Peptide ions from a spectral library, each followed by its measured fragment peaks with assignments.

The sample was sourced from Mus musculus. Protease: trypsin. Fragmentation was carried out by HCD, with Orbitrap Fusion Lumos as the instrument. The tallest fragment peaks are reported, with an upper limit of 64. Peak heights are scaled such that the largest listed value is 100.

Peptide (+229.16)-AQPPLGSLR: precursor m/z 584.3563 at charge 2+
m=158.09 i=7 y1-NH3
m=175.12 i=43 y1
m=178.20 i=18
m=186.15 i=5
m=230.17 i=59 tag ion
m=263.66 i=5
m=264.16 i=5
m=271.18 i=8 y2-NH3
m=273.21 i=26 a1
m=288.20 i=5 y2
m=301.21 i=63 b1
m=312.69 i=9 y6-H2O 2+
m=318.23 i=8
m=365.22 i=6 int(PPLG)
m=376.28 i=10
m=401.27 i=25 a2
m=415.23 i=5 y4-NH3
m=429.27 i=100 b2
m=432.26 i=8 y4
m=452.25 i=7 int(PPLGS)
m=526.32 i=7 b3
m=527.32 i=8
m=537.34 i=5
m=548.33 i=4
m=566.34 i=5
m=569.85 i=6
m=575.85 i=12
m=576.34 i=8
m=582.36 i=5
m=625.37 i=4 y6-NH3
m=626.37 i=5
m=642.39 i=13 y6
m=643.40 i=18
m=679.41 i=8
m=680.42 i=15
m=706.40 i=4
m=708.46 i=5 a5
m=709.46 i=7
m=722.42 i=17 y7-NH3
m=723.42 i=35
m=736.46 i=7 b5
m=737.46 i=13
m=739.45 i=49 y7
m=740.45 i=96
m=793.48 i=6 b6
m=794.48 i=15
m=850.49 i=7
m=851.48 i=13
m=853.52 i=9
m=863.50 i=9
m=867.50 i=6 y8
m=868.51 i=25
m=880.51 i=7 b7
m=881.51 i=27
m=938.54 i=7
m=939.54 i=36
m=966.60 i=5
m=993.55 i=9
m=994.60 i=5
m=995.57 i=6
m=996.57 i=16
m=1009.58 i=6
m=1010.58 i=82
m=1013.59 i=96
Certainty: very strong, 99%

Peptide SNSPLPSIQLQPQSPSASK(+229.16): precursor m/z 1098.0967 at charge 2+
m=157.10 i=4 int(SP-CO)
m=167.08 i=6 int(SP-H2O)
m=175.12 i=2
m=178.20 i=19
m=183.15 i=7 int(PL-CO)
m=185.09 i=13 int(SP)
m=202.08 i=5 b2
m=211.14 i=5 int(PL)
m=226.12 i=4 int(QP)
m=230.17 i=12 tag ion
m=242.15 i=8 int(IQ)
m=252.17 i=3
m=270.18 i=4
m=271.10 i=6 b3-H2O
m=280.17 i=13 int(SPL-H2O)
m=289.11 i=5 b3
m=298.18 i=11 int(SPL)
m=313.15 i=5 int(PQS)
m=315.20 i=5
m=327.13 i=2
m=329.18 i=3 int(SIQ)
m=341.15 i=2
m=353.18 i=3
m=357.18 i=3
m=368.16 i=4 b4-H2O
m=369.14 i=3 b4-NH3
m=370.21 i=3 int(QLQ)
m=376.28 i=15 y1
m=377.22 i=2
m=386.17 i=3 b4
m=395.23 i=2 int(SPLP)
m=398.24 i=3
m=408.22 i=3
m=409.21 i=2
m=426.23 i=20 int(PSIQ)
m=463.31 i=17 y2
m=499.25 i=3 b5
m=511.32 i=4
m=521.31 i=3
m=534.35 i=8 y3
m=539.32 i=10 int(PSIQL)
m=556.35 i=4
m=621.38 i=4 y4
m=667.38 i=6 int(PSIQLQ)
m=700.42 i=3 y5-H2O
m=718.43 i=55 y5
m=787.45 i=3 y6-H2O
m=805.46 i=30 y6
m=916.50 i=4 y7-NH3
m=933.52 i=7 y7
m=995.54 i=3
m=1012.56 i=6 y8-H2O
m=1030.57 i=100 y8
m=1140.62 i=6 y9-H2O
m=1141.61 i=16 y9-NH3
m=1158.63 i=6 y9
m=1159.63 i=6 y9 M+1
m=1271.72 i=8 y10
m=1272.72 i=8 y10 M+1
m=1382.75 i=4 y11-NH3
m=1383.75 i=4 y11-NH3 M+1
m=1399.77 i=3 y11
m=1400.78 i=6
m=1697.94 i=5
Certainty: very strong, 99%

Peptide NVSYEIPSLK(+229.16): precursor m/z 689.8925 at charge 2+
m=136.08 i=6 imm(Y)
m=141.10 i=2
m=169.10 i=2
m=178.20 i=1
m=178.21 i=3
m=186.12 i=18 a2
m=197.09 i=3 b2-NH3
m=197.13 i=1
m=214.12 i=14 b2
m=223.11 i=14 int(SY-CO)
m=228.13 i=1
m=230.17 i=11 tag ion
m=246.13 i=5
m=251.10 i=10 int(SY)
m=266.11 i=3
m=274.12 i=1
m=283.14 i=12 b3-H2O
m=284.12 i=1 b3-NH3
m=293.11 i=5 int(YE)
m=301.15 i=4 b3
m=332.16 i=2
m=337.23 i=2
m=339.17 i=1
m=345.16 i=1
m=357.18 i=1
m=360.16 i=1
m=362.14 i=2 int(SYE-H2O)
m=376.28 i=19 y1
m=380.15 i=9 int(SYE)
m=445.26 i=2
m=446.20 i=3 b4-H2O
m=473.33 i=10
m=475.22 i=1
m=489.20 i=2
m=489.36 i=9 y2
m=494.19 i=1
m=519.33 i=1
m=558.38 i=1 y3-H2O
m=576.23 i=2 b5-NH3
m=576.39 i=10 y3
m=586.38 i=1
m=586.41 i=1
m=593.26 i=2 b5
m=603.35 i=2
m=631.34 i=2
m=655.43 i=3 y4-H2O
m=672.44 i=2
m=673.44 i=100 y4
m=744.42 i=2
m=786.53 i=10 y5
m=858.47 i=2
m=897.56 i=2 y6-H2O
m=915.57 i=5 y6
m=987.51 i=1
m=1078.63 i=3 y7
m=1165.67 i=4 y8
m=1205.65 i=1
Certainty: very strong, 99%

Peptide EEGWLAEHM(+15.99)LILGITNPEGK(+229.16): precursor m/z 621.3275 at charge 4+
m=132.08 i=5
m=136.08 i=5
m=143.12 i=9 int(LG-CO)
m=159.09 i=23 imm(W)
m=171.11 i=4 int(LG)
m=178.20 i=8
m=178.21 i=6
m=187.09 i=6
m=195.08 i=9
m=199.11 i=14 int(PE-CO)
m=213.09 i=6
m=216.10 i=5 int(TN)
m=216.11 i=8 int(GW-CO)
m=227.10 i=11 int(PE)
m=230.17 i=14 tag ion
m=231.10 i=13 a2
m=241.08 i=13 b2-H2O
m=244.11 i=12 int(GW)
m=254.15 i=7 int(GIT-H2O)
m=259.09 i=5 b2
m=272.16 i=4 int(GIT)
m=321.19 i=11 y4-H2O 2+
m=330.20 i=36 y4 2+
m=338.15 i=5 int(AEH)
m=370.19 i=10
m=376.28 i=18 y1
m=433.30 i=100 y2
m=456.19 i=29
m=484.18 i=21 b4-H2O
m=523.34 i=9
m=527.23 i=4 int(EHM(+15.99)L)
m=534.27 i=4
m=544.33 i=26 y3-H2O
m=562.34 i=62 y3
m=570.27 i=5
m=592.77 i=5
m=597.27 i=5 b5-H2O
m=598.27 i=20
m=623.37 i=10
m=641.38 i=5 y4-H2O
m=659.39 i=85 y4
m=683.35 i=8
m=711.35 i=15
m=773.44 i=5 y5
m=784.40 i=4
m=796.44 i=4
m=824.43 i=11
m=841.37 i=4
m=858.31 i=4
m=881.45 i=7
m=934.40 i=5 b8-H2O
m=952.41 i=4 b8
m=954.45 i=7
m=994.54 i=5
m=1067.53 i=5
m=1081.44 i=10 b9-H2O
m=1099.45 i=6 b9
m=1194.52 i=10 b10-H2O
m=1212.53 i=9 b10
m=1213.54 i=10 b10 M+1
m=1307.61 i=4 b11-H2O
m=1308.61 i=5 b11-H2O M+1
m=1325.62 i=5 b11
m=1326.62 i=6 b11 M+1
Certainty: very strong, 99%

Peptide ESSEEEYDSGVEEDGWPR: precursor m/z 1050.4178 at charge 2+
m=136.08 i=9 imm(Y)
m=138.05 i=4
m=140.08 i=3
m=171.08 i=6
m=175.12 i=9 y1
m=178.20 i=17
m=181.06 i=7
m=189.09 i=9 a2
m=199.07 i=21 b2-H2O
m=212.14 i=3
m=213.09 i=3
m=217.08 i=22 b2
m=230.17 i=4
m=231.10 i=4 int(EE-CO)
m=240.10 i=3
m=241.08 i=20 int(EE-H2O)
m=250.08 i=7
m=255.14 i=26 y2-NH3
m=259.09 i=23 int(EE)
m=268.09 i=8
m=272.17 i=29 y2
m=279.10 i=3 int(YD)
m=286.10 i=13 b3-H2O
m=304.11 i=3 b3
m=310.10 i=3
m=328.11 i=10 int(SEE-H2O)
m=346.12 i=11 int(SEE)
m=352.11 i=8
m=369.14 i=3
m=370.12 i=7 int(EEE-H2O)
m=379.12 i=7
m=387.15 i=4
m=388.13 i=5 int(EEE)
m=397.14 i=10
m=415.15 i=9 b4-H2O
m=422.16 i=3 int(EEY)
m=433.16 i=6 b4
m=433.30 i=3
m=439.15 i=3
m=441.22 i=3 y3-NH3
m=457.16 i=3
m=458.25 i=7 y3
m=475.17 i=3 int(SEEE)
m=508.17 i=5
m=515.27 i=100 y4
m=526.18 i=5
m=544.19 i=5 b5-H2O
m=562.20 i=4 b5
m=630.30 i=20 y5
m=759.34 i=15 y6
m=888.38 i=26 y7
m=987.45 i=10 y8
m=1044.47 i=31 y9
m=1113.50 i=5 y10-H2O
m=1131.51 i=80 y10
m=1228.52 i=4 y11-H2O
m=1229.50 i=4 y11-NH3
m=1246.53 i=53 y11
m=1391.59 i=4 y12-H2O
m=1409.60 i=42 y12
m=1520.63 i=9 y13-H2O
m=1538.64 i=24 y13
m=1649.67 i=4 y14-H2O
m=1667.68 i=10 y14
Certainty: very strong, 99%